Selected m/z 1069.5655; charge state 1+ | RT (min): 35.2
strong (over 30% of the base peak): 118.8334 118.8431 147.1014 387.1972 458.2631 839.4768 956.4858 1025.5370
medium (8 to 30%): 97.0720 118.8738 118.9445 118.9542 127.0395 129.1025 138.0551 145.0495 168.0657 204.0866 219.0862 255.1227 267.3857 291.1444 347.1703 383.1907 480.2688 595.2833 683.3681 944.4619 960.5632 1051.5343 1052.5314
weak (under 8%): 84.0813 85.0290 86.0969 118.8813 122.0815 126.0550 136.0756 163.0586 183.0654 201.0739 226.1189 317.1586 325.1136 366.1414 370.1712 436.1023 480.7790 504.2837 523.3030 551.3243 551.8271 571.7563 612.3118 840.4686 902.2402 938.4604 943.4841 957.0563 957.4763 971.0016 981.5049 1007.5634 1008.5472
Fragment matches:
- b3, 387.1972
- y4, 458.2631
- y7, 839.4768
- y6, 683.3681
- parent-NH3, 1052.5314
- parent-H2O, 1051.5343
- b5-NH3, 595.2833
- b8, 938.4604
- L/I immonium, 86.0969
- b5, 612.3118
Putative IDs:
#1 TERPQPQTL | 98%
Modifications: none | Precursor error: +1.7 ppm | Intensity explained: 20% | Cleavages seen: 4 of 8 | From protein: Dynactin subunit 6 (DCTN6, O00399) | Organism: Homo sapiens | Neutral mass: 1068.558 Da

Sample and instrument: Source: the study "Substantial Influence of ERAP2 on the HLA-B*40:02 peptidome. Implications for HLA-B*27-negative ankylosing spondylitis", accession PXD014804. Source organism: Homo sapiens. Experimental condition: strain: HMy2.C1R transfected with HLA-B*40:02; material: B lymphoblastoid cells; extract: HLA class I-bound peptides (W6/32 immunoaffinity, acid elution). The analysis was done without digesting the sample with a protease. Setup: Q Exactive, HCD.